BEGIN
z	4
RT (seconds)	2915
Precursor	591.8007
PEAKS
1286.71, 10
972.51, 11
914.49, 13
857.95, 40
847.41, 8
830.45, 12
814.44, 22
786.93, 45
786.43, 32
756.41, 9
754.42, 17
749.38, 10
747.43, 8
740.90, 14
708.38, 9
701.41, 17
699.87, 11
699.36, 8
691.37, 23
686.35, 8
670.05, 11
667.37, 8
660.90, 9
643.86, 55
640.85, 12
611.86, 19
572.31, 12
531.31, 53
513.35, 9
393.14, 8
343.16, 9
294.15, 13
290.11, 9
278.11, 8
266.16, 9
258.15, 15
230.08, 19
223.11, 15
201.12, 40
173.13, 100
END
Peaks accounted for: y4 = 531.31; y4++ = 266.16; y6 = 701.41; y7 = 830.45; y10++ = 572.31; y11++ = 640.85; y12++ = 691.37; y13++ = 740.90; y14++ = 814.44; y15++ = 857.95; y16++ = 914.49; y18+++ = 686.35; b3-H2O = 290.11; internal-NDL = 343.16; internal-YND = 393.14
Possible peptides:
1. GSYNDLSFVTHANKEGIPMRK [0.99]
Mods: none
Mass error: +1.9 ppm
Explained intensity: 34%
Bonds covered: 11 of 20
Protein's organism: Mus musculus
Precursor neutral mass: 2363.174 Da

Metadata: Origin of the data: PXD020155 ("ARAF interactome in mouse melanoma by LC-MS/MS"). Sample from Mus musculus. Experimental condition: strain: NRAS-mutated mouse melanoma cells; material: cultured melanoma cells; medium: HAM F-12 with 10% fetal bovine serum; extract: anti-ARAF immunoprecipitation, on-bead tryptic digest. The proteins were cleaved with trypsin. Fragment spectra were generated by HCD and measured on Q Exactive HF-X.